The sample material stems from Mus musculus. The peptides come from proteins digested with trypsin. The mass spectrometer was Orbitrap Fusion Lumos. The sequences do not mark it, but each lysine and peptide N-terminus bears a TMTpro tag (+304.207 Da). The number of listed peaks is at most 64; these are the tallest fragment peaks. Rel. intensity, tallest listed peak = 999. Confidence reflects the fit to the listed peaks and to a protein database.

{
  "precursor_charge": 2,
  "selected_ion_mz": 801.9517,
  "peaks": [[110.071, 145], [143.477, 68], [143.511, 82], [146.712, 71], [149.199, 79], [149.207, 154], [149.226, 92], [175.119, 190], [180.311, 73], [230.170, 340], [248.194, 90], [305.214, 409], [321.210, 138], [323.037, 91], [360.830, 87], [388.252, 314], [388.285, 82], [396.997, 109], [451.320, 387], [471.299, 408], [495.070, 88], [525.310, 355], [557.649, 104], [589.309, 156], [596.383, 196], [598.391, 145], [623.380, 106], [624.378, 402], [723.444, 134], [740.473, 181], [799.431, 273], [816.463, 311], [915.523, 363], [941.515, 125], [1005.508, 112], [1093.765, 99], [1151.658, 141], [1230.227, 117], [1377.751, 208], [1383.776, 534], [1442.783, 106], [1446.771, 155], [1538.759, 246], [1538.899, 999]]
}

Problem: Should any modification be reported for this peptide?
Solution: Yes, as follows: oxidation on M1 and dioxidation on W5.

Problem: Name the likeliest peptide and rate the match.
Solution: M(+15.99)HVVW(+31.99)FK, 90%

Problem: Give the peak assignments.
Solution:
mz,ion
110.07,Imm-H
305.21,cleaved tag
451.32,y1
525.31,b2-CH4SO
589.31,b2
598.39,y2
624.38,b3-CH4SO
723.44,b4-CH4SO
799.43,y3-NH3
816.46,y3
915.52,y4
941.52,b5-CH4SO
1005.51,b5
1151.66,y6